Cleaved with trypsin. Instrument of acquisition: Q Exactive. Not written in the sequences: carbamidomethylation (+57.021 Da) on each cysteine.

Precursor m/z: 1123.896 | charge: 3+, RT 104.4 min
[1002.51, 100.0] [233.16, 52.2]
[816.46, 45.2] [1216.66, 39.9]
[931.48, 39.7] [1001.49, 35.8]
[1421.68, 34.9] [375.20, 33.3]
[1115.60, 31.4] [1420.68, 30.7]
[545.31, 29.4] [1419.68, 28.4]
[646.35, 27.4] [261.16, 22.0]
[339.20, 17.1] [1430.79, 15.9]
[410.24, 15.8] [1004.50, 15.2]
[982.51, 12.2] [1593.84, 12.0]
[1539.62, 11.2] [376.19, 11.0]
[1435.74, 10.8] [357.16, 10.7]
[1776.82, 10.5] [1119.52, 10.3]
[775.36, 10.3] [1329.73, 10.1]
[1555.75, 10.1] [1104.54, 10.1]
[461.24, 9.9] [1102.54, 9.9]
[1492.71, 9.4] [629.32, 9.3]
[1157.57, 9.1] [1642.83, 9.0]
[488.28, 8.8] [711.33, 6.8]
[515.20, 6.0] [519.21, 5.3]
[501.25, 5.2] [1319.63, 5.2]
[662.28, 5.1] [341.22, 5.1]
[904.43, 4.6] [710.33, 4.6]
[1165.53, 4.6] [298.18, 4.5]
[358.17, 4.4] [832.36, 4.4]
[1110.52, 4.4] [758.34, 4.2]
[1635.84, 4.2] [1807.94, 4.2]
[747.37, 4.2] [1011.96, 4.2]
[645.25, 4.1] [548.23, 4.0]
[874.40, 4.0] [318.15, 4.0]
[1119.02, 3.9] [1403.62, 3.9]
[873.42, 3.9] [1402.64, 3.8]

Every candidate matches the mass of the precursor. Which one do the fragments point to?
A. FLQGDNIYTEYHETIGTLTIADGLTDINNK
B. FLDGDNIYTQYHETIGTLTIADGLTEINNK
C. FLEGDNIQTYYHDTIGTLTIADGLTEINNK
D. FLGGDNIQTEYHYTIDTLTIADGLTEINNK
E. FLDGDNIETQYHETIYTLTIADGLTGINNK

E = FLDGDNIETQYHETIYTLTIADGLTGINNK.

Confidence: 0.90
Ions assigned:
ion	m/z
a2	233.16
b2	261.16
b3-H2O	358.17
y3	375.20
b3	376.19
y4	488.28
y5	545.31
b5	548.23
y6-NH3	629.32
b6-NH3	645.25
y6	646.35
b6	662.28
a7	747.37
b7-NH3	758.34
b7	775.36
y8	816.46
b14 2+	832.36
y9	931.48
y10	1002.51
b17-H2O 2+	1011.96
y11	1115.60
b19-H2O 2+	1119.02
b19-NH3 2+	1119.52
y12	1216.66
y13	1329.73
y14	1430.79
y15	1593.84
b15	1776.82